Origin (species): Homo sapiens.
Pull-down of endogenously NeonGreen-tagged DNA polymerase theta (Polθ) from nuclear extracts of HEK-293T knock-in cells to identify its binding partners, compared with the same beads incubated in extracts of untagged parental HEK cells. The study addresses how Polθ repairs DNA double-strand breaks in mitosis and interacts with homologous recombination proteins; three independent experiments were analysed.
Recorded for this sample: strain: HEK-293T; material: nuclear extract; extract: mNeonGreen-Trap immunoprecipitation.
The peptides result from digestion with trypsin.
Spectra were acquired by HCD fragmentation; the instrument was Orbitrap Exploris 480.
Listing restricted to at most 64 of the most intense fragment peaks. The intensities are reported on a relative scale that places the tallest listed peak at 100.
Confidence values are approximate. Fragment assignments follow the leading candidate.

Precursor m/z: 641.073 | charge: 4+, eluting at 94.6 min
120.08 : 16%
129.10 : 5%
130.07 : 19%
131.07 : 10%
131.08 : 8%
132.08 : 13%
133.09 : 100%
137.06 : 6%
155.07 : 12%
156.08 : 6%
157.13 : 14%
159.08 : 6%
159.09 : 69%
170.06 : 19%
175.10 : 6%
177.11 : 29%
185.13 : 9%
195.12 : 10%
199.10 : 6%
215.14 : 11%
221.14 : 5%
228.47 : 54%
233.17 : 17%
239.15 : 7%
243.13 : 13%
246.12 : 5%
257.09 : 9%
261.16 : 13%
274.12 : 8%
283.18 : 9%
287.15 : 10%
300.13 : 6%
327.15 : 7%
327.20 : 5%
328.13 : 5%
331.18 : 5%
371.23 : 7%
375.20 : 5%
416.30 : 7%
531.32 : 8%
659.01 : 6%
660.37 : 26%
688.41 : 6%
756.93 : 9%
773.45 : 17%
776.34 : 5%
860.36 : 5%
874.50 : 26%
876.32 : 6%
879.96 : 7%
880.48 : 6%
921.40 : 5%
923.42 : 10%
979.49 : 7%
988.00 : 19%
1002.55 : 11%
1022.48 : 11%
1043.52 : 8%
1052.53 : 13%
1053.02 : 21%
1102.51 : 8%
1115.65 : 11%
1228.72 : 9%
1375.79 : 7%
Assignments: 120.08 immonium F, 129.10 y1-H2O, 159.09 immonium W, 246.12 a2, 274.12 b2, 327.15 b3-H2O, 416.30 y3, 531.32 y4, 659.01 y16³⁺, 660.37 y5, 688.41 y11²⁺, 756.93 y12²⁺, 773.45 y6, 874.50 y7, 879.96 y14²⁺, 979.49 y16-NH3²⁺, 988.00 y16²⁺, 1002.55 y8, 1043.52 y17-H2O²⁺, 1052.53 y17²⁺, 1115.65 y9, 1228.72 y10, 1375.79 y11
Likeliest peptide: WSALESEDMHFILQTLEDRLK [secure]
PTMs: none | Theoretical neutral mass: 2560.2632 Da | Matched intensity: 37% | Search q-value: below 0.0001 | Source protein: Ribonuclease P protein subunit p38 (RPP38, P78345) | Residues: 33-53 | Protein's organism: Homo sapiens | Measured neutral mass: 2560.263 Da | Stretches of unproven order: W1-S2, A3-L4, S6-E7, D8-M9, R19-K21